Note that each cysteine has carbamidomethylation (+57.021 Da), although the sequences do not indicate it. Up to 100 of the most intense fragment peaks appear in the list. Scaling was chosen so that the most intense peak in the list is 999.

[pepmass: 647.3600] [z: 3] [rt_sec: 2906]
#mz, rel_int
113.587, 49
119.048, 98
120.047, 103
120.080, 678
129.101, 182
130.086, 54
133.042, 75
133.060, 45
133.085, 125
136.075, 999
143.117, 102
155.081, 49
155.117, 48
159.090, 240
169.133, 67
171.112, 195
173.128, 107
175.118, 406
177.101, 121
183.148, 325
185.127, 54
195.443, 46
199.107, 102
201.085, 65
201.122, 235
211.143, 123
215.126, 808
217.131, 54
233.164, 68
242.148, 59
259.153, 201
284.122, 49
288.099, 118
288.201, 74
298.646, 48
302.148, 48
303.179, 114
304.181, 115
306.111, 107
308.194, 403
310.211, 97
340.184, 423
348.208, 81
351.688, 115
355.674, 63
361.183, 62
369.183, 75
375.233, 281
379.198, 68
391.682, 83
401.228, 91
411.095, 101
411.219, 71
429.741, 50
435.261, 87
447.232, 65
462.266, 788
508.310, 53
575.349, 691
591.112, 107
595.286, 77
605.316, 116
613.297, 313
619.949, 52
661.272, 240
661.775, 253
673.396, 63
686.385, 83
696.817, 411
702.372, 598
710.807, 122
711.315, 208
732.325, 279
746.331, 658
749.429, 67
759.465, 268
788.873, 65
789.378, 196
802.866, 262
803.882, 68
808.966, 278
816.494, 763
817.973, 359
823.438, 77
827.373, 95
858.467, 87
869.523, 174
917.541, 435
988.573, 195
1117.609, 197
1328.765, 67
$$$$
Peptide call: GTM(ox)PPLPLEATGLALSSLR
Confidence: fairly confident
PTMs: oxidation on M3 | Chemical formula: C85H146N22O27S | Monoisotopic mass: 1939.0448 Da | Mass error: +6.9 ppm | Organism: Homo sapiens | Order not shown by the fragments: G1-M3, P4-L6, P7-L8, L13-A14
What each peak is:
462.27	y4
816.49	y8
575.35	y5
917.54	y9
340.18	PLE internal
175.12	y1
308.19	PPL internal
817.97	y16 2+
613.30	b6
375.23	y3
808.97	y16-H2O 2+
759.47	y7
1117.61	y11
988.57	y10
288.10	b3-H2O
306.11	b3
595.29	b6-H2O
823.44	b8
288.20	y2
411.22	PLEA internal
242.15	GLA internal

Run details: Derived from Homo sapiens. Sample details: material: urine; clinical group: healthy; extract: protein fraction (ultrafiltration retentate, digested); fraction: fraction 3-5; method: LC-MS/MS, Q Exactive. These are HCD spectra.